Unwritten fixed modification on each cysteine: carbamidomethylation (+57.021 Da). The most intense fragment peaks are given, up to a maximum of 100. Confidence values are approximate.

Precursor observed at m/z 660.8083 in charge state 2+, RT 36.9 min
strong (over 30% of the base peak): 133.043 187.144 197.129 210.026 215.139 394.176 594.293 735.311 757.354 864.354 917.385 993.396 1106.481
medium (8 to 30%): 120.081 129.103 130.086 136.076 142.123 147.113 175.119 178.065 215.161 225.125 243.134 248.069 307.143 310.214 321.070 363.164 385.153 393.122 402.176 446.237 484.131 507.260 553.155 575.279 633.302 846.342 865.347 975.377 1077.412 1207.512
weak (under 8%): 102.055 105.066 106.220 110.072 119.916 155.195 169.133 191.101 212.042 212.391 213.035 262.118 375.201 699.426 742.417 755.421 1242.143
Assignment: LTLEECEAAER
Posterior probability: 99%
PTMs: only the fixed ones | Molecular formula: C53H89N15O22S | Calculated mass: 1319.6027 Da | Matched intensity: 48% | Neutral mass: 1319.602 Da | Order not fixed by the main ion series: L1-T2, A9-E10
Assignments:
102.055  imm(E)
133.043  imm(C(cam))
175.119  y1
187.144  a2
197.129  b2-H2O
215.139  b2
310.214  b3-H2O
375.201  y3
446.237  y4
575.279  y5
735.311  y6
846.342  y7-H2O
864.354  y7
993.396  y8
1106.481  y9
Likely also present: EICCYSISCK, charge 2, m/z 660.28; its peaks: y1 147.113, b2 243.134, y2 307.143, y3 394.176, y4 507.260, y5 594.293, y6 757.354, y7 917.385, y8 1077.412

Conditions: Cleavage enzyme: trypsin. Precursors were fragmented using HCD; instrument: Q Exactive.